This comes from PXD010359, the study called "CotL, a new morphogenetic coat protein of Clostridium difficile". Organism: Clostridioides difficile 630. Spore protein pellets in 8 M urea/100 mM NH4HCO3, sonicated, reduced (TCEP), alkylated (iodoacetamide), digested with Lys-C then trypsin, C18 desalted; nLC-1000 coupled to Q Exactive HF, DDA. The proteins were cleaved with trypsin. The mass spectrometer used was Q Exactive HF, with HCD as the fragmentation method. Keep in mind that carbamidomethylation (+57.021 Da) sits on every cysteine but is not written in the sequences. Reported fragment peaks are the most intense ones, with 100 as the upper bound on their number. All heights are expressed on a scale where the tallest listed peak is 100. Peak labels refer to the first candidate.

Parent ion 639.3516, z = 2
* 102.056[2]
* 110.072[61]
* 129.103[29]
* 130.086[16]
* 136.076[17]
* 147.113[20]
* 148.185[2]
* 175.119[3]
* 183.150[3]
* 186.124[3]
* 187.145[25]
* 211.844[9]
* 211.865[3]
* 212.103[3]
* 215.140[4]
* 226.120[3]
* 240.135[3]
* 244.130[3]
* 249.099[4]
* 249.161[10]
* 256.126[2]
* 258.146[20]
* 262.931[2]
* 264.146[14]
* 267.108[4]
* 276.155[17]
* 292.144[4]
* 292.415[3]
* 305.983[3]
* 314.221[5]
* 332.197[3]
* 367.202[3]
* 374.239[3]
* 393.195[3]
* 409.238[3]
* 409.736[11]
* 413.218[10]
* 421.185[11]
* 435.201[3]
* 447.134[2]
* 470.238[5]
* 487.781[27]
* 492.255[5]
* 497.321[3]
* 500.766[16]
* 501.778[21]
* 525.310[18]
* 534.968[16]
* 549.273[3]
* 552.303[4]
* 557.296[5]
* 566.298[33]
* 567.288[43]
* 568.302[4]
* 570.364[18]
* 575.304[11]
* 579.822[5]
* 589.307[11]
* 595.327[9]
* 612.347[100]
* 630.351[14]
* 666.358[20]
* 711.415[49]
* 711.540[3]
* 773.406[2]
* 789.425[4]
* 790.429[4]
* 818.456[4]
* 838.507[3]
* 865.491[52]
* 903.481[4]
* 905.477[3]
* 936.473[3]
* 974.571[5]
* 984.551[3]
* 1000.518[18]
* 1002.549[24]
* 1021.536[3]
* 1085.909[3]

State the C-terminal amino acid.
Lysine (K)

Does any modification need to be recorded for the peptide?
The answer is no.

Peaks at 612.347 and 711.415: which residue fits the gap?
That is a gap of 99.068, so it matches valine (V) (residue mass 99.068).

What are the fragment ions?
147.113,y1 +K
276.155,y2 +E
413.218,y3 +H
470.238,y4 +G
567.288,y5 +P
666.358,y6 +V
497.321,b5
612.347,b6 +D
711.415,b7 +V
865.491,b9 +PG
1002.549,b10 +H
501.778,b10++
566.298,b11++ +E
129.103,y1-H2O
130.086,y1-NH3
258.146,y2-H2O
549.273,y5-H2O
557.296,b11-H2O++
630.351,p-H2O++
249.099,int(HE-H2O)
267.108,int(HE)
421.185,int(PGHE)
102.056,E immonium
110.072,H immonium

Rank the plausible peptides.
{"RAGIVDVPGHEK": "99%"}

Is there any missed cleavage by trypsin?
The sequence shows 1: after R1.

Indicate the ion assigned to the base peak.
The annotation at m/z 612.347 is b6, which stands for the first 6 residues (RAGIVD), charge 1+.

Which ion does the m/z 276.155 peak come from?
That's y2 at m/z 276.155, in other words the last 2 residues (EK), charge 1+.

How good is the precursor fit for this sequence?
The theoretical value, m/z 639.3517, yields a relative error of -0.1 ppm.